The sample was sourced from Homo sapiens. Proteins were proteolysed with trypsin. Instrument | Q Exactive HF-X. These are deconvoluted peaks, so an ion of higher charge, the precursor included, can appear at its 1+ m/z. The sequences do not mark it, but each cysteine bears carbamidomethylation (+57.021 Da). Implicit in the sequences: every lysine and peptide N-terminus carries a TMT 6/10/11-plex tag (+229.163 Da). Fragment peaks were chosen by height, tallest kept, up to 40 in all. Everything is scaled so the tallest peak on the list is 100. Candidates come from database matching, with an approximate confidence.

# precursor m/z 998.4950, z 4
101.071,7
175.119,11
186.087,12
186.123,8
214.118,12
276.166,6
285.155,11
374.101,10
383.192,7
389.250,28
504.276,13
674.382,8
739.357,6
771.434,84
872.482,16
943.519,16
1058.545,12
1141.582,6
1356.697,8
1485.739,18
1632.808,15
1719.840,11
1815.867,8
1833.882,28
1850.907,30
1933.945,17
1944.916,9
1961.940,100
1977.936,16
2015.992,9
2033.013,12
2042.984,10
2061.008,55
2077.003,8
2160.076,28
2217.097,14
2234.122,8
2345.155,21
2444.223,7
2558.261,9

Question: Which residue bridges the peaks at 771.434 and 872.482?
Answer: The gap amounts to 101.048; the matching residue is threonine (T) at residue mass 101.048.

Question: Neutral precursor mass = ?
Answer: 3989.951 Da = 4 × (m/z − 1.00728).

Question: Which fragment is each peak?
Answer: 175.119 -> y1 +R | 276.166 -> y2 +T | 389.250 -> y3 +L | 504.276 -> y4 +D | 674.382 -> y6 +GI | 771.434 -> y7 +P | 872.482 -> y8 +T | 943.519 -> y9 +A | 1058.545 -> y10 +D | 739.357 -> b4 | 1356.697 -> b7 +EMK | 1485.739 -> b8 +E | 1632.808 -> b9 +F | 1719.840 -> b10 +S | 1833.882 -> b11 +N | 1961.940 -> b12 +Q | 2061.008 -> b13 +V | 2160.076 -> b14 +V | 2217.097 -> b15 +G | 2345.155 -> b16 +Q | 2444.223 -> b17 +V | 2558.261 -> b18 +N | 186.123 -> y3-H2O 2+ | 1141.582 -> y11-CH4SO | 1815.867 -> b11-H2O | 1944.916 -> b12-NH3 | 2042.984 -> b13-H2O | 1933.945 -> a12 | 2033.013 -> a13 | 186.087 -> int(GQ) | 214.118 -> int(VN) | 285.155 -> int(VGQ) | 383.192 -> int(PGID) | 101.071 -> immonium Q

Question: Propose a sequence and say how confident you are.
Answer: NHEEEMKEFSNQVVGQVNVEM(+15.99)DATPGIDLTR
Chance of being right: 99%

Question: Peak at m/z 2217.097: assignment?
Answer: The ion observed at m/z 2217.097 is b15. It represents the first 15 residues (NHEEEMKEFSNQVVG), charge 1+.